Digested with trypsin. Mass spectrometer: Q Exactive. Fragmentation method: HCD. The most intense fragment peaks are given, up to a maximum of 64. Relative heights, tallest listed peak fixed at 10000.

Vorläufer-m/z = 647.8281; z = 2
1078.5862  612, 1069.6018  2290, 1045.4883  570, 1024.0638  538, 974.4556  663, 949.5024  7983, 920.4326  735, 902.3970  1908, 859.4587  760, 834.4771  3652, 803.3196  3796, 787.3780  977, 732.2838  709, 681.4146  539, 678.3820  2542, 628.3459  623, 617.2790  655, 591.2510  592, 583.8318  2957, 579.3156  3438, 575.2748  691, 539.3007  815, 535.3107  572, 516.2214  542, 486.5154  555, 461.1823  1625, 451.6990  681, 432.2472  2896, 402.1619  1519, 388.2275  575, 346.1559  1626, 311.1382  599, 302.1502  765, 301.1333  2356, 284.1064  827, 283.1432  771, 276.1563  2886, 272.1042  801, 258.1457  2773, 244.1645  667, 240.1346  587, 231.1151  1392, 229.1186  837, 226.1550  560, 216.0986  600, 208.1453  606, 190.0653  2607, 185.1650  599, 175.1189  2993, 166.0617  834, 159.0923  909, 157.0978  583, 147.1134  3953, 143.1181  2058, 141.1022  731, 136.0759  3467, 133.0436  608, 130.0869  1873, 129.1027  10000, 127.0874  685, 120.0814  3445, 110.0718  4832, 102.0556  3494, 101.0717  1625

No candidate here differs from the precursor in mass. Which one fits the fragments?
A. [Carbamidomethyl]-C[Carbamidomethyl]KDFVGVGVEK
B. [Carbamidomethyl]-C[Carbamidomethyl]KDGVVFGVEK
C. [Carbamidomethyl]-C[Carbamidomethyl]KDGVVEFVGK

B. Matched ions (b and y): 9 for A, 12 for B and 9 for C.

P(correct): 90%
Labelled peaks:
| m/z | ion |
|---|---|
| 102.0556 | immonium E |
| 120.0814 | immonium F |
| 129.1027 | y1-H2O |
| 130.0869 | y1-NH3 |
| 133.0436 | immonium C(cam) |
| 147.1134 | y1 |
| 190.0653 | a1 |
| 258.1457 | y2-H2O |
| 276.1563 | y2 |
| 346.1559 | b2 |
| 432.2472 | y4 |
| 461.1823 | b3 |
| 539.3007 | y10²⁺ |
| 579.3156 | y5 |
| 617.2790 | b5 |
| 678.3820 | y6 |
| 834.4771 | y8 |
| 920.4326 | b8 |
| 949.5024 | y9 |